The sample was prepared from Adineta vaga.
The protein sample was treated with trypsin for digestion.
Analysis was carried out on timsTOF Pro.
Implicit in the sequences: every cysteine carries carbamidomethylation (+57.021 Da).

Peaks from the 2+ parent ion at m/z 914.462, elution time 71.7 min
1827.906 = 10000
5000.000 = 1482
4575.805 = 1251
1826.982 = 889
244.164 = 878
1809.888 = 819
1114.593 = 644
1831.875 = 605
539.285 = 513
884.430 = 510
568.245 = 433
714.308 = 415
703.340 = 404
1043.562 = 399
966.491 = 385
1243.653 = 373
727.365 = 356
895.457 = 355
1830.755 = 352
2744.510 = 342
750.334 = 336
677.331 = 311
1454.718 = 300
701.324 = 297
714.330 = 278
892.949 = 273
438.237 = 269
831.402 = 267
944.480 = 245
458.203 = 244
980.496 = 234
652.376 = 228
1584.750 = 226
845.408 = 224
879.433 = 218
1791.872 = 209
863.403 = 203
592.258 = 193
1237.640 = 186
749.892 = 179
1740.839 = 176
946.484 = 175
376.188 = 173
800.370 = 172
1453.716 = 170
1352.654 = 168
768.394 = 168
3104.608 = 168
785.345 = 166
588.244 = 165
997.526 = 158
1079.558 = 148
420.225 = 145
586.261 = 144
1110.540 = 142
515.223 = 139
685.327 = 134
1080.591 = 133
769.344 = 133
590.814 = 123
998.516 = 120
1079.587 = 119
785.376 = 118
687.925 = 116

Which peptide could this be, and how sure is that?
- TPMQGAQAVLQCALDPK: 0.99

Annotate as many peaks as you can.
y2 244.164; b4 458.203; b5 515.223; b6-18 568.245; b6 586.261; y6-18 685.327; y6 703.340; b7 714.330; y14^2+ 749.892; b8 785.376; y7 831.402; b9 884.430; y8 944.480; b10-17 980.496; b10 997.526; y9 1043.562; y10 1114.593; b15 1584.750; parent 1827.906
Probably co-isolated: EFVTDGTLAQDLTQYK/2 at m/z 914.95, with b3 376.188; y3 438.237; y4 539.285; b5 592.258; b7 750.334; y7 895.457; y8 966.491; y11 1237.640; y13 1453.716